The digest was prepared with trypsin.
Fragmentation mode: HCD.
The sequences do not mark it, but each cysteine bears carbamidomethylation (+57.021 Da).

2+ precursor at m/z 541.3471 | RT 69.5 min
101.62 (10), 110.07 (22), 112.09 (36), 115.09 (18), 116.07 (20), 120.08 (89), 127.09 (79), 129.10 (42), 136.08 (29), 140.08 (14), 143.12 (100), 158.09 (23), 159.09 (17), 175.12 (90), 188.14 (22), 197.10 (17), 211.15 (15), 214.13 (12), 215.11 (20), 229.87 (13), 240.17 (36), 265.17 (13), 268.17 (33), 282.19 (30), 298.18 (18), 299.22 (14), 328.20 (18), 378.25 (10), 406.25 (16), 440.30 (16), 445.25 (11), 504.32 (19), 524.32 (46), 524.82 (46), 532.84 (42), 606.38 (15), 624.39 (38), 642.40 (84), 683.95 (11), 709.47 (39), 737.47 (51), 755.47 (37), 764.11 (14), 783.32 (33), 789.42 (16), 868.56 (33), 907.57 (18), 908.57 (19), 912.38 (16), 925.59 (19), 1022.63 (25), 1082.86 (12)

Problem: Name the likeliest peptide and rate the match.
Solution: RGLLEKPLR (99%)

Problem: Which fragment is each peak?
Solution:
- Imm-R-NH3, 112.09
- y1-NH3, 158.09
- y1, 175.12
- b2-NH3, 197.10
- b2, 214.13
- a3, 299.22
- b4, 440.30
- prec-NH3++, 532.84
- y5-H2O, 624.39
- y5, 642.40
- y6-H2O, 737.47
- y6, 755.47
- y7, 868.56
- b8, 907.57
- b8 isotope, 908.57
- y8, 925.59

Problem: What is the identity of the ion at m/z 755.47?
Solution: The identity of the m/z 755.47 peak is y6: the last 6 residues (LEKPLR), charge 1+.

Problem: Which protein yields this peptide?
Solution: EvC complex member EVC (EVC, P57679, Homo sapiens), residues 924 to 932.

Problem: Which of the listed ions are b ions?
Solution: b2, b4 and b8.

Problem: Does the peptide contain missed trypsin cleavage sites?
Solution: Number missed: 1, directly after R1.